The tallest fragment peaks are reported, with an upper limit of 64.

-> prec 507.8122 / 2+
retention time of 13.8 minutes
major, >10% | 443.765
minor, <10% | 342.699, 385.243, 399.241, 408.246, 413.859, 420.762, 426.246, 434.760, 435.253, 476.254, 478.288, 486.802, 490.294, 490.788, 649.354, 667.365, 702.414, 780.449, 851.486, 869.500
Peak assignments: 702.414 is y7, 342.699 is b6(2+), 399.241 is b7(2+) +I, 434.760 is b8(2+) +A, 420.762 is y8-18(2+), 667.365 is b6-17, 780.449 is b7-17, 851.486 is b8-17, 426.246 is b8-17(2+)
Proposed peptide: RRNLGSIAK (very high, 99%)
PTMs: none | Chemical formula: C42H79N17O12 | Calculated mass: 1013.6094 Da | Bond coverage: 4 of 8 | From protein: Ras GTPase-activating-like protein IQGAP1 (IQGAP1, P46940) | Taxon: Homo sapiens

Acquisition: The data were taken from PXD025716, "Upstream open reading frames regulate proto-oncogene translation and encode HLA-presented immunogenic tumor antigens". The sample under study is from Homo sapiens. Prep note: protease digestion skipped. MS2 fragmentation method: CID.